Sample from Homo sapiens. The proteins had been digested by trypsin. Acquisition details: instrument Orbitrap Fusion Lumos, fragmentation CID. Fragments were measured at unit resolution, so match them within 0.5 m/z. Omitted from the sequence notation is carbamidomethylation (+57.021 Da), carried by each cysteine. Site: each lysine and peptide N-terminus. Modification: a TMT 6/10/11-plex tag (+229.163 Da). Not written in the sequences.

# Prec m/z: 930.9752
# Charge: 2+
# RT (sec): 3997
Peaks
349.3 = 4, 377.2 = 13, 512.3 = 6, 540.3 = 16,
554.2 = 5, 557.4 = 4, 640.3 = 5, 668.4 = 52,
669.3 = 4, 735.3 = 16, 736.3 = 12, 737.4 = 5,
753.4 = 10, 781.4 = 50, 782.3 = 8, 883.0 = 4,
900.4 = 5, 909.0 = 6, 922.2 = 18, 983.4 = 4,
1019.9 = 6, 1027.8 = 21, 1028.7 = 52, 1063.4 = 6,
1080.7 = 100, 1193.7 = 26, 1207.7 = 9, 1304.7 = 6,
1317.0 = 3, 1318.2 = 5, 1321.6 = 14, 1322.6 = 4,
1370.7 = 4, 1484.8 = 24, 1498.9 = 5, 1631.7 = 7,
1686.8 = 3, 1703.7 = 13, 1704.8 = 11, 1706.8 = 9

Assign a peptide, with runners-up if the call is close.
FYQLPSNQYQSTR
How sure: confident, 99%

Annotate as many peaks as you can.
a1 349.3; b1 377.2; a2 512.3; b2 540.3; a3 640.3; b3 668.4; b3 isotope 669.3; a4 753.4; b4 781.4; y6 782.3; prec-H2O^2+ 922.2; y8 983.4; y9-NH3 1063.4; y9 1080.7; y10 1193.7; b8 1207.7; y11-NH3 1304.7; y11 1321.6; y11 isotope 1322.6; b9 1370.7; y12 1484.8; b10 1498.9; b12 1686.8

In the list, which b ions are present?
b1, b2, b3, b4, b8, b9, b10 and b12.

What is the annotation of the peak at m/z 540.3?
m/z 540.3 represents b2, namely the first 2 residues (FY), charge 1+.

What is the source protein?
Neutrophil collagenase (MMP8, P22894), residues 40 to 52.

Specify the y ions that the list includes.
y6, y8, y9, y10, y11 and y12.